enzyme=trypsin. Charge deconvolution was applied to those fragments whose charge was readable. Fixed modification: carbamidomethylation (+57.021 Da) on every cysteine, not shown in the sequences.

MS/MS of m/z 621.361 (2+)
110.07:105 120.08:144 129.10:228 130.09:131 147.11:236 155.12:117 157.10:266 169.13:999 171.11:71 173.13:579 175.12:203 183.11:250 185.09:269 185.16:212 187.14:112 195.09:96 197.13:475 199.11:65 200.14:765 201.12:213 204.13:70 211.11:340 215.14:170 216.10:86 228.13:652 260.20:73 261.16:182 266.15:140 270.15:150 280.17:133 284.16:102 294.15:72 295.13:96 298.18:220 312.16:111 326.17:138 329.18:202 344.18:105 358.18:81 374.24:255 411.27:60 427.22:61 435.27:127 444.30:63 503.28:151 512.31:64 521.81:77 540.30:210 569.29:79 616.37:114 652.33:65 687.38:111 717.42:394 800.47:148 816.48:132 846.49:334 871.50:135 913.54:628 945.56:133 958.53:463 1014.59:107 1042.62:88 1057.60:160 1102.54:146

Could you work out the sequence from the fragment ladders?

For the precursor at m/z 621.361 in charge state 2+, the neutral mass is 1240.707 Da.

Take water plus a proton (19.018) as the start and read the y series from the C-terminus:
y1 147.11: +128.09 = K
y2 204.13: +57.02 = G
y3 261.16: +57.03 = G
y4 374.24: +113.08 = L/I
y5 503.28: +129.04 = E
y6 616.37: +113.09 = L/I
y7 717.42: +101.05 = T
y8 816.48: +99.06 = V
y9 913.54: +97.06 = P
y10 1014.59: +101.05 = T
Spacing between the final y ion and MH+: 227.12 = tentatively A + R, or L/I + N, or Q + V, order unknown

b ladder, starting at 1.007 for a proton, read from the N-terminus:
b2 228.13: +227.12 = tentatively A + R, or L/I + N, or Q + V, order unknown
b3 329.18: +101.05 = T

Reading, N- to C-terminus: <gap 227.12>TPVTLELGGK (unresolved stretches are given as masses). Mass does not tell L from I, so L stands for either.

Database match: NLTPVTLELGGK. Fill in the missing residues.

NL weighs 227.127, for the gap of 227.12.
Calculated mass 1240.703 Da; observed 1240.707 Da.

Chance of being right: 99%
Peak annotations:
200.14: a2
228.13: b2
913.54: y9
717.42: y7
211.11: b2-NH3
374.24: y4
147.11: y1
129.10: y1-H2O
298.18: int(TPV)
540.30: int(PVTLE)
329.18: b3
261.16: y3
503.28: y5
326.17: int(TLE-H2O)
280.17: int(TPV-H2O)
816.48: y8
130.09: y1-NH3
616.37: y6
312.16: b3-NH3
1014.59: y10
344.18: int(TLE)
204.13: y2